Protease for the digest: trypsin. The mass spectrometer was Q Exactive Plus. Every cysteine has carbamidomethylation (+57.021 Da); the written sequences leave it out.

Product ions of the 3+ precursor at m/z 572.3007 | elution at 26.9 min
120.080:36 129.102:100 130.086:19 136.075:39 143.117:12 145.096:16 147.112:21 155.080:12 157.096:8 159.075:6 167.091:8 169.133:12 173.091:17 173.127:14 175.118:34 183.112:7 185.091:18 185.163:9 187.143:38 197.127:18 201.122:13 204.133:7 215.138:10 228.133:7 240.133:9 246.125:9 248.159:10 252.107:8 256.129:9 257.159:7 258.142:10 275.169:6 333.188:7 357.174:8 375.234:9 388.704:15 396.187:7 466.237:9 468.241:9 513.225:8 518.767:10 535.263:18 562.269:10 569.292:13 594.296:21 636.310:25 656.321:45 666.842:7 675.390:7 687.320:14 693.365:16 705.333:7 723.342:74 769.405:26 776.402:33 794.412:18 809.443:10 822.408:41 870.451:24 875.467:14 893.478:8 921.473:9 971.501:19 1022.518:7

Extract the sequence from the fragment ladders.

Neutral precursor mass: 1713.880 Da, from m/z 572.3007 at charge 3+.

Stepping through the y ions from the C-terminus, beginning from water plus a proton (19.018):
y1 175.118: +156.100 = R
y3 375.234: +200.116 = a gap that may be L/I + S, or T + V (this step gives no order)
y4 535.263: +160.029 = C(+57.02)
y5 636.310: +101.047 = T
y6 723.342: +87.032 = S
y7 822.408: +99.066 = V
y8 921.473: +99.065 = V
y9 1022.518: +101.045 = T
How far from the last y ion to MH+? 692.37 = a gap that this step does not resolve

From a start of one proton (1.007), the b ions read from the N-terminal end:
b2 215.138: +214.131 = a gap that may be L/I + T (this step gives no order)
b4 466.237: +251.099 = a gap that may be H + N (this step gives no order)
b5 594.296: +128.059 = Q
b6 693.365: +99.069 = V
b7 794.412: +101.047 = T
b8 893.478: +99.066 = V

Partial sequence: [gap 214.131][gap 251.099]QVTVVSTC[gap 200.116]R.

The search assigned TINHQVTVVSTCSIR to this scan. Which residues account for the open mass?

214.131 Da is TI, whose residues add up to 214.132.
251.099 Da is NH, whose residues add up to 251.102.
200.116 Da is SI, whose residues add up to 200.116.
The whole peptide comes to 1713.883 Da, against 1713.880 measured.

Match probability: 0.99
Fragment ions: 175.118 y1 | 187.143 a2 | 197.127 b2-H2O | 215.138 b2 | 375.234 y3 | 388.704 b7-H2O^2 | 466.237 b4 | 535.263 y4 | 594.296 b5 | 636.310 y5 | 693.365 b6 | 705.333 y6-H2O | 723.342 y6 | 776.402 b7-H2O | 794.412 b7 | 822.408 y7 | 875.467 b8-H2O | 893.478 b8 | 921.473 y8 | 1022.518 y9